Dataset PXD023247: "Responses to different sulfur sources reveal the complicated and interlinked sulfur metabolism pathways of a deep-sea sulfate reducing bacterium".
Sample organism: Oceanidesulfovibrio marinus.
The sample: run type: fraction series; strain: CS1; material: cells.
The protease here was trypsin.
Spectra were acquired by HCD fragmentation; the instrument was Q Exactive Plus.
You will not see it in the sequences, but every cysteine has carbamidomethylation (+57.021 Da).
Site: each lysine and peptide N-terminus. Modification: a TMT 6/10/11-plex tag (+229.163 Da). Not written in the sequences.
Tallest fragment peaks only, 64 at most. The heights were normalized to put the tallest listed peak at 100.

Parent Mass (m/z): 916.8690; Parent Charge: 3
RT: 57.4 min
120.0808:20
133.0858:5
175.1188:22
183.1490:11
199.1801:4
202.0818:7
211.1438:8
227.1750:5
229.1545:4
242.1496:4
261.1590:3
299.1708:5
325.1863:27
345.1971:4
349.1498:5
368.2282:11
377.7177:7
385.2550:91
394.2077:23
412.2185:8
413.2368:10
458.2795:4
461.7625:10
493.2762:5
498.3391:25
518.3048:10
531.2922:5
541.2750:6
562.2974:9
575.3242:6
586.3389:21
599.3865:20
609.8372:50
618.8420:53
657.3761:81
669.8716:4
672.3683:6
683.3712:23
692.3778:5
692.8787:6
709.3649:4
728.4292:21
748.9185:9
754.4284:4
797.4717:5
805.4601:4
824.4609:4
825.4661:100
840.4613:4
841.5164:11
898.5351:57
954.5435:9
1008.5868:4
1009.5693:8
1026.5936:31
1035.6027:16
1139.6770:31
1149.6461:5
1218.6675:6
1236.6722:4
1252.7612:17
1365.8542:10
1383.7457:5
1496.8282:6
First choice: DIGAAPAPINSFLILQGLETLPLR
Estimated confidence: 0.99
Modified residues: only the fixed ones | Calculated mass: 2747.5788 Da | Mass error: +2.3 ppm | Precursor neutral mass: 2747.585 Da
What each peak is: 120.08 (imm F) | 175.12 (y_1+) | 183.15 (int. PI-CO) | 199.18 (int. LI-CO) | 202.08 (int. NS) | 211.14 (int. PI) | 227.18 (int. LI) | 242.15 (int. LQ) | 261.16 (int. FL) | 299.17 (int. LQG) | 325.19 (int. PIN) | 345.20 (b_1+) | 349.15 (int. NSF) | 368.23 (y_3-NH3+) | 385.26 (y_3+) | 412.22 (int. PINS) | 458.28 (b_2+) | 493.28 (int. PAPIN) | 498.34 (y_4+) | 586.34 (b_4+) | 599.39 (y_5+) | 657.38 (b_5+) | 672.37 (int. PINSFL) | 728.43 (y_6+) | 754.43 (b_6+) | 797.47 (a_7+) | 825.47 (b_7+) | 841.52 (y_7+) | 898.54 (y_8+) | 1008.59 (y_9-H2O+) | 1009.57 (y_9-NH3+) | 1026.59 (y_9+) | 1035.60 (b_9+) | 1139.68 (y_10+) | 1149.65 (b_10+) | 1218.67 (b_11-H2O+) | 1236.67 (b_11+) | 1252.76 (y_11+) | 1365.85 (y_12+) | 1383.75 (b_12+) | 1496.83 (b_13+)